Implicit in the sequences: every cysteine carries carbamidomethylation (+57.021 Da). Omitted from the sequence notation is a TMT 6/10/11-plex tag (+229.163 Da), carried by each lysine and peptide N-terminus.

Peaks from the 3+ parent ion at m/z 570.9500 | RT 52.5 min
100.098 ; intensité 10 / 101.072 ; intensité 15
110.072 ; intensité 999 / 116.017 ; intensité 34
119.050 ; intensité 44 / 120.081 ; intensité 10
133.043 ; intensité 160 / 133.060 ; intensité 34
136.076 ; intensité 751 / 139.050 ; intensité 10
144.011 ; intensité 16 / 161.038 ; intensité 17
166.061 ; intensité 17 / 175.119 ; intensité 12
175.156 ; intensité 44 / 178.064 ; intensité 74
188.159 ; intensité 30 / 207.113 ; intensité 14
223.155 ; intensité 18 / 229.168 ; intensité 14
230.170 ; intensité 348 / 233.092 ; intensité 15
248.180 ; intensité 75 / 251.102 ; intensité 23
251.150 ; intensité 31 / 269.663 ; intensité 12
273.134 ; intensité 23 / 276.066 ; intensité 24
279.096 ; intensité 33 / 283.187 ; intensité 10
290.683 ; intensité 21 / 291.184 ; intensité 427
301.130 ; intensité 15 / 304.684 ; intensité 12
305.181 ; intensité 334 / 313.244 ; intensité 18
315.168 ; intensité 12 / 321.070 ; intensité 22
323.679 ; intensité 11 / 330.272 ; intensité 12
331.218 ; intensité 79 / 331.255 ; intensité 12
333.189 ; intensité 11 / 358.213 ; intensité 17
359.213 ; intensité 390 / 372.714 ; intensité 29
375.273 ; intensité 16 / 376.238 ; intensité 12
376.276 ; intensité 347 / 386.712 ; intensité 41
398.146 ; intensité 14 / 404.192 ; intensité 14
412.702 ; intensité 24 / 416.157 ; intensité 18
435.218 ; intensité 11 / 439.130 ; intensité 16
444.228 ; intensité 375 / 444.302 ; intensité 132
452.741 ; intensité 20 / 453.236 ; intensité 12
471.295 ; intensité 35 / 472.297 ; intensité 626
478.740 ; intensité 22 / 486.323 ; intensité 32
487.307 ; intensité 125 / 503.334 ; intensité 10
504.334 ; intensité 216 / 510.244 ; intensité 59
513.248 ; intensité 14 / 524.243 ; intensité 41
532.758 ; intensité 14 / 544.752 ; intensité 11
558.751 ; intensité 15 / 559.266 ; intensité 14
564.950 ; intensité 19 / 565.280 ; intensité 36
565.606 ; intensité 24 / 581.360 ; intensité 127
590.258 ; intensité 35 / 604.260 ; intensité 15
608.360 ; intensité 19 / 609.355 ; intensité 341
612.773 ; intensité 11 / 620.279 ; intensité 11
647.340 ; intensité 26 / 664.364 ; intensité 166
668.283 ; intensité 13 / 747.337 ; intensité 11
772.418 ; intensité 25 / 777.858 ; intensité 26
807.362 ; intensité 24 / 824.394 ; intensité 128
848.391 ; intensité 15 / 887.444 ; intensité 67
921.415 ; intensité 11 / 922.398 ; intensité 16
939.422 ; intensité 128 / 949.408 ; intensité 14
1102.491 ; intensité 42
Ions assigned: 376.276 y1 +K | 504.334 y2 +Q | 664.364 y3 +C | 824.394 y4 +C | 412.702 y4(2+) | 939.422 y5 +D | 1102.491 y6 +Y | 620.279 y7(2+) +H | 359.213 b1 +E | 472.297 b2 +L | 609.355 b3 +H | 305.181 b3(2+) | 772.418 b4 +Y | 386.712 b4(2+) | 887.444 b5 +D | 444.228 b5(2+) | 524.243 b6(2+) +C | 604.260 b7(2+) +C | 668.283 b8(2+) +Q | 486.323 y2-H2O | 487.307 y2-NH3 | 647.340 y3-NH3 | 807.362 y4-NH3 | 404.192 y4-NH3(2+) | 921.415 y5-H2O | 922.398 y5-NH3 | 435.218 b5-H2O(2+) | 331.218 a1 | 444.302 a2 | 581.360 a3 | 564.950 precursor-H2O(3+) | 565.280 precursor-NH3(3+) | 223.155 internal LH-CO | 251.102 internal YD-CO | 251.150 internal LH | 273.134 internal HY-CO | 276.066 internal DC | 279.096 internal YD | 301.130 internal HY | 321.070 internal CC | 416.157 internal HYD | 439.130 internal YDC | 101.072 immonium Q | 110.072 immonium H | 133.043 immonium C(cam) | 136.076 immonium Y | 230.170 whole tag
Best match: ELHYDCCQK
Est. probability: 99%
Mods: only the fixed ones; Chemical formula: C67[13C]8H117N17[15N]2O22S2; Theoretical neutral mass: 1709.8271 Da; Mass error: +0.6 ppm; Intensity explained: 81%; Source protein: CD59 glycoprotein (CD59, Q32PA1); Residues: 82-90; Neutral mass: 1709.828 Da; Residues whose order the peaks leave open: none

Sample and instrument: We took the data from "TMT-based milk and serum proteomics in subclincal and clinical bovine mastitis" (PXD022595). Sample: Bos taurus. Sample details: material: serum. Digestion enzyme: trypsin. Measured on Q Exactive.